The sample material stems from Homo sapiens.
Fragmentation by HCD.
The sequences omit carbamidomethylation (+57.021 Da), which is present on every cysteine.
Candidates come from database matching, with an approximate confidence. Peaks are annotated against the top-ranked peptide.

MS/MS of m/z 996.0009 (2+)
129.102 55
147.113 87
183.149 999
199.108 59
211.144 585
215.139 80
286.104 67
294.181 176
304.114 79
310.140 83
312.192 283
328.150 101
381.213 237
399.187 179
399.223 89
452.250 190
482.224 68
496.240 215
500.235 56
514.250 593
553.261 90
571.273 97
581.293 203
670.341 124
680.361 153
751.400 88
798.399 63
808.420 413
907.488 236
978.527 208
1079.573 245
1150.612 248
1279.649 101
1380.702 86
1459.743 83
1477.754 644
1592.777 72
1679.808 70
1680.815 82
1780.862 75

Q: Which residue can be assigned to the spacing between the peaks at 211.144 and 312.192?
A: The observed gap, 101.048, agrees with the residue mass of threonine (T), 101.048.

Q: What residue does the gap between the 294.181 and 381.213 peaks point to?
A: Observed 87.032, residue mass 87.032, matched to serine (S).

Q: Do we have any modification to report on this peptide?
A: None.

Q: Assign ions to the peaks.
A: 147.113 = y1 | 294.181 = y2 | 381.213 = y3 | 452.250 = y4 | 581.293 = y5 | 680.361 = y6 | 751.400 = y7 | 808.420 = y8 | 907.488 = y9 | 978.527 = y10 | 1079.573 = y11 | 1150.612 = y12 | 1279.649 = y13 | 1380.702 = y14 | 1477.754 = y15 | 1592.777 = y16 | 1679.808 = y17 | 1780.862 = y18 | 211.144 = b2 | 312.192 = b3 | 399.223 = b4 | 514.250 = b5 | 129.102 = y1-18 | 1459.743 = y15-18 | 496.240 = b5-18 | 183.149 = a2 | 199.108 = internal PT | 215.139 = internal IT | 286.104 = internal TSD-18 | 304.114 = internal TSD | 310.140 = internal PTE-18 | 328.150 = internal PTE | 399.187 = internal PTEA | 500.235 = internal PTEAT | 571.273 = internal PTEATA | 1680.815 = y17 isotope

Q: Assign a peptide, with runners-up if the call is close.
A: PITSDPTEATAVGAVEASFK - confident, 99%